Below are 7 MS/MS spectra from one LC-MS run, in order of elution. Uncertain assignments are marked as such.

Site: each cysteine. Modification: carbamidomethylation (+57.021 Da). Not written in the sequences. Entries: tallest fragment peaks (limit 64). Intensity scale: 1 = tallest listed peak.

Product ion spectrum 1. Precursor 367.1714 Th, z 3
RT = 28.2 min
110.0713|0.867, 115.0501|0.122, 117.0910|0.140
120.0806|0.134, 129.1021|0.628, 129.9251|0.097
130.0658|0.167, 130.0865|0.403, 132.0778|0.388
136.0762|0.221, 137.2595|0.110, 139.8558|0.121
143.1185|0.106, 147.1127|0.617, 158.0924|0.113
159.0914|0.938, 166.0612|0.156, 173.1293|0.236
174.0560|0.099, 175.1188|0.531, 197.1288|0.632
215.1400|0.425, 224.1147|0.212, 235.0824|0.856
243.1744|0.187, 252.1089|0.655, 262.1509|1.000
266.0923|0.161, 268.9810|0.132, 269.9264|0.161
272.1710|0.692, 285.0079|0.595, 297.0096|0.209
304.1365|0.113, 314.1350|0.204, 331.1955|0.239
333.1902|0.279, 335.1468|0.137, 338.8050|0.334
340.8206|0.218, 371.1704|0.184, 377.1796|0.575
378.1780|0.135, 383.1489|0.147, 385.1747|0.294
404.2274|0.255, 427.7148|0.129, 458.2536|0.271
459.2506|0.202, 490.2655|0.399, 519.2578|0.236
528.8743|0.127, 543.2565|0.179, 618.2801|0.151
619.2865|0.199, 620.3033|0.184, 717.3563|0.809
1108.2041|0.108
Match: MNHPTDAWK (prob. 99%)
Chemical formula: C48H70N14O14S; Monoisotopic mass: 1098.4917 Da; Intensity explained: 33%; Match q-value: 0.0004; Species: Homo sapiens; Cleavage: one end was not made by the enzyme
Labelled peaks: 110.0713: Imm-H | 129.1021: y(1)-H2O | 130.0865: y(1)-NH3 | 147.1127: y(1) | 159.0914: Imm-W | 314.1350: internal PTD | 333.1902: y(2) | 383.1489: b(3) | 385.1747: internal PTDA | 404.2274: y(3) | 427.7148: y(7) 2+ | 519.2578: y(4) | 620.3033: y(5) | 717.3563: y(6)

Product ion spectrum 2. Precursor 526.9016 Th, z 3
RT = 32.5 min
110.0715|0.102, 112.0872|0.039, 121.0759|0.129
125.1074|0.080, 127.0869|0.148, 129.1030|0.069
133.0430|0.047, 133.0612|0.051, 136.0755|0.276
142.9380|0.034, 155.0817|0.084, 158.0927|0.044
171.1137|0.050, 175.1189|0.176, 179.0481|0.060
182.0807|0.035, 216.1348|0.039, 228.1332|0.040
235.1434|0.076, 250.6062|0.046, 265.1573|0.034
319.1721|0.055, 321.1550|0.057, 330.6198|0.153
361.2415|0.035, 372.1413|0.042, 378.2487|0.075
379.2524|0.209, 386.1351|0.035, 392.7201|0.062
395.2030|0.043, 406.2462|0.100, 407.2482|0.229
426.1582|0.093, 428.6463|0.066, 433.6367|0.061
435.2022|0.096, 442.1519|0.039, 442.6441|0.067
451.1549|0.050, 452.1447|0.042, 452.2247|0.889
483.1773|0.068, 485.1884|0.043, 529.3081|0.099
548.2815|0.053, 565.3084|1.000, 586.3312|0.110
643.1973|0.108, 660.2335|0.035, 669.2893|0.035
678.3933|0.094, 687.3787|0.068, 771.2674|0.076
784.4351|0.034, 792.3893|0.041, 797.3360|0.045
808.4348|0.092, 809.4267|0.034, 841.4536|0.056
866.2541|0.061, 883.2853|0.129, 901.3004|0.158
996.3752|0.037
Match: unassigned

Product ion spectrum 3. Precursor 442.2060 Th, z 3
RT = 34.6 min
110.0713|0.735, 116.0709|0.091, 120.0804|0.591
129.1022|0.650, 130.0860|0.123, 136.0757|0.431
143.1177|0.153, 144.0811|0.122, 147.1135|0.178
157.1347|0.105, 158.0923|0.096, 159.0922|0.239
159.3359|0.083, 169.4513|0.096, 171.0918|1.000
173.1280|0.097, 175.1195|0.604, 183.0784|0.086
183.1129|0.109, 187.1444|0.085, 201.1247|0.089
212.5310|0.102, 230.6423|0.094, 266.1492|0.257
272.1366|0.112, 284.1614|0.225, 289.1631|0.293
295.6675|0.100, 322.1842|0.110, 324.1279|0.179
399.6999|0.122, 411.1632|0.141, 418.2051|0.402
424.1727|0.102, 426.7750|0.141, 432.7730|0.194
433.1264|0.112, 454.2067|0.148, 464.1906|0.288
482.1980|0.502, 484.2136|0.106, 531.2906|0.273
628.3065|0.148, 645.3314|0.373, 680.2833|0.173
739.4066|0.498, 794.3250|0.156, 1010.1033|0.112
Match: HGEST[Dehydrated]WNLENR (prob. 85%)
Chemical formula: C56H81N19O19; Monoisotopic mass: 1323.5956 Da; Intensity explained: 39%; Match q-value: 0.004; Species: Homo sapiens
Labelled peaks: 110.0713: Imm-H | 158.0923: y(1)-NH3 | 159.0922: Imm-W | 175.1195: y(1) | 266.1492: y(4) 2+ | 272.1366: y(2)-NH3 | 289.1631: y(2) | 324.1279: b(3) | 411.1632: b(4) | 418.2051: y(3) | 454.2067: b(8) 2+ | 531.2906: y(4) | 628.3065: y(5)-NH3 | 645.3314: y(5) | 680.2833: b(6) | 794.3250: b(7)

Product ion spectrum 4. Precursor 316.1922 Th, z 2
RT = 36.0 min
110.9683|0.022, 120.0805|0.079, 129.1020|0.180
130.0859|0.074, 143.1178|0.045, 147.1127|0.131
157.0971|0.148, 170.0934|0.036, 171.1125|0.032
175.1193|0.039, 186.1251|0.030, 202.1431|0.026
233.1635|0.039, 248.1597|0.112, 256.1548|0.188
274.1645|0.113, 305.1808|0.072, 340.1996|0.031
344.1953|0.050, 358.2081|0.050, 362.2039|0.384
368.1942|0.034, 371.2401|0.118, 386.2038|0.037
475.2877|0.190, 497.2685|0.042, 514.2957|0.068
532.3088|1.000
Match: VGLGGTK (prob. 99%)
Chemical formula: C27H50N8O9; Monoisotopic mass: 630.3701 Da; Intensity explained: 74%; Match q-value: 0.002; Species: Homo sapiens; Cleavage: one end was not made by the enzyme
Labelled peaks: 129.1020: a(2) | 130.0859: y(1)-NH3 | 143.1178: internal GL-CO | 147.1127: y(1) | 157.0971: b(2) | 171.1125: internal GL | 248.1597: y(2) | 305.1808: y(3) | 344.1953: y(4)-H2O | 362.2039: y(4) | 475.2877: y(5) | 514.2957: y(6)-H2O | 532.3088: y(6)

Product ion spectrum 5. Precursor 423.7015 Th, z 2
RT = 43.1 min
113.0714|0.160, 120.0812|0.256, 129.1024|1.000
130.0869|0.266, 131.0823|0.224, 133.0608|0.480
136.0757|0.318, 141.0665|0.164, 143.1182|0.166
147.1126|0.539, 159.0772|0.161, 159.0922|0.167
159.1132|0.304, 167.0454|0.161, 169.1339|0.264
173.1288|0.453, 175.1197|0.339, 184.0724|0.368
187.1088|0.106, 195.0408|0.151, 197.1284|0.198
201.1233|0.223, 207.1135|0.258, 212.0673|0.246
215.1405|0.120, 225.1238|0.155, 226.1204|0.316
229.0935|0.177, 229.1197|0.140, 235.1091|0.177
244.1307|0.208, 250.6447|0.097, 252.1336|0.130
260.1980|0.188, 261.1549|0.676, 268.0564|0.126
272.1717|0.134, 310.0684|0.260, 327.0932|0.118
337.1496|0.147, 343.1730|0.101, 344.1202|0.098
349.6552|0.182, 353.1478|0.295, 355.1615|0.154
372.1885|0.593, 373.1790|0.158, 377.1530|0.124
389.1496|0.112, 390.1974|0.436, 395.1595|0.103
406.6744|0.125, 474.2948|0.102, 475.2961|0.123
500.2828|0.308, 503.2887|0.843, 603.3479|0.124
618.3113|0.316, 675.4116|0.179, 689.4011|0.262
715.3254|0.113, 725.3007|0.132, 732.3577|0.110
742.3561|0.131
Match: NNDLENK (prob. 99%)
Chemical formula: C33H55N11O15; Monoisotopic mass: 845.3879 Da; Intensity explained: 38%; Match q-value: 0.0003; Species: Homo sapiens; Cleavage: one end was not made by the enzyme
Labelled peaks: 129.1024: y(1)-H2O | 130.0869: y(1)-NH3 | 147.1126: y(1) | 212.0673: b(2)-NH3 | 229.0935: b(2) | 244.1307: y(2)-NH3 | 261.1549: y(2) | 327.0932: b(3)-NH3 | 344.1202: b(3) | 372.1885: y(3)-H2O | 373.1790: y(3)-NH3 | 390.1974: y(3) | 503.2887: y(4) | 618.3113: y(5) | 715.3254: y(6)-NH3 | 732.3577: y(6)

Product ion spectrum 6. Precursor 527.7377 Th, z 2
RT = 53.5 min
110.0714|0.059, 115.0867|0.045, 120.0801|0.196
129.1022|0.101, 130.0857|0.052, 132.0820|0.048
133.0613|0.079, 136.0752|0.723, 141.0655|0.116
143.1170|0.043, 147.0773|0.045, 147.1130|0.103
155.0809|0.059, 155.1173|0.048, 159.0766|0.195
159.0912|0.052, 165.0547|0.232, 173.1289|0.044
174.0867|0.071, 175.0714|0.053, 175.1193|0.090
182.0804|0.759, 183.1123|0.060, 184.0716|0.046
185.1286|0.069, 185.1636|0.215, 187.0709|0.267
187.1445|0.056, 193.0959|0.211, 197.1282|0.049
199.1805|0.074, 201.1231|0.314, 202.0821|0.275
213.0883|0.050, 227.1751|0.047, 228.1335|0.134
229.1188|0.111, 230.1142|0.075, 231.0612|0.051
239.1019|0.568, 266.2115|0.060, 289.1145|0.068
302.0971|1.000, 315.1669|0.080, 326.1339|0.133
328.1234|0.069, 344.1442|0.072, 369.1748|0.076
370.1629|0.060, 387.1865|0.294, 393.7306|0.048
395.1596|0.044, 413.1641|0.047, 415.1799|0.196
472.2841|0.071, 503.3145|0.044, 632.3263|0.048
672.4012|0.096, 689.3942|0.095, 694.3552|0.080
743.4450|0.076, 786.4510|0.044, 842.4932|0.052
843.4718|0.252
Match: ADDIINSSGY (prob. 99%)
Chemical formula: C44H67N11O19; Monoisotopic mass: 1053.4615 Da; Intensity explained: 63%; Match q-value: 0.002; Species: Homo sapiens; Cleavage: one end was not made by the enzyme
Labelled peaks: 136.0752: Imm-Y | 147.0773: internal SS-CO | 159.0766: a(2) | 174.0867: internal NS-CO | 175.0714: internal SS | 182.0804: y(1) | 184.0716: internal NS-H2O | 187.0709: b(2) | 199.1805: internal II-CO | 201.1231: internal DI-CO | 202.0821: internal NS | 227.1751: internal II | 228.1335: internal IN | 229.1188: internal DI | 231.0612: internal DD | 239.1019: y(2) | 289.1145: internal NSS | 302.0971: b(3) | 315.1669: internal INS | 326.1339: y(3) | 344.1442: internal DDI | 387.1865: a(4) | 413.1641: y(4) | 415.1799: b(4)

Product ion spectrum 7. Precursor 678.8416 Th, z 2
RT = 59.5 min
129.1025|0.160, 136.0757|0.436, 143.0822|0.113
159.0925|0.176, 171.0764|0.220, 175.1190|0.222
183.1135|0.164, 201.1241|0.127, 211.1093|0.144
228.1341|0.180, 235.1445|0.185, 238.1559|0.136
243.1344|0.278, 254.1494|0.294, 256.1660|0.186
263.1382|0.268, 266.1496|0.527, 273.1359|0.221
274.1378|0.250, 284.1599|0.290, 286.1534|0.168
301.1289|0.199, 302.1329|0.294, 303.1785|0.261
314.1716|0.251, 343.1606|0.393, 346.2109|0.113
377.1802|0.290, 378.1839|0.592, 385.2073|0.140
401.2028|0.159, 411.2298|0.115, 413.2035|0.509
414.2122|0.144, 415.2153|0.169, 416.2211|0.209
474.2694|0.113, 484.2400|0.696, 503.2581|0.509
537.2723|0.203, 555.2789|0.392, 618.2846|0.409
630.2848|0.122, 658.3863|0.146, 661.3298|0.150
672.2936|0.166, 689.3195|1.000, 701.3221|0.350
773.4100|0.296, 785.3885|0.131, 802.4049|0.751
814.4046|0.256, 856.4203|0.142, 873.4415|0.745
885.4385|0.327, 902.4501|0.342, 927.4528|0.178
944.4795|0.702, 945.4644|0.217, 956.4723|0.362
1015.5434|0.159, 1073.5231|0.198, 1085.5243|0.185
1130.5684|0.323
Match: ASLET[Dehydrated]AIADAEQR (prob. 90%)
Chemical formula: C56H93N17O22; Monoisotopic mass: 1355.6681 Da; Intensity explained: 41%; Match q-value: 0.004; Species: Homo sapiens
Labelled peaks: 175.1190: y(1) | 254.1494: b(3)-H2O | 256.1660: internal AIA | 286.1534: y(2)-NH3 | 303.1785: y(2) | 401.2028: b(4) | 413.2035: internal SLET[Dehydrated] | 414.2122: y(3)-H2O | 484.2400: b(5) | 503.2581: y(4) | 537.2723: b(6)-H2O | 555.2789: b(6) | 618.2846: y(5) | 672.2936: y(6)-NH3 | 689.3195: y(6) | 802.4049: y(7) | 856.4203: y(8)-NH3 | 873.4415: y(8) | 956.4723: y(9) | 1085.5243: y(10)

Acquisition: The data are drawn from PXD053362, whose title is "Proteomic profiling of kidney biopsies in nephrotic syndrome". Source organism: Homo sapiens. Kidney biopsies from children and adults with idiopathic nephrotic syndrome, classified as minimal change disease or focal segmental glomerulosclerosis across three age groups, were laser-microdissected into glomeruli and tubulointerstitium and analysed by label-free proteomics. The aim was to find proteomic patterns related to histological pattern and age. The protease here was trypsin. Spectra were recorded on Orbitrap Exploris 480 using HCD fragmentation.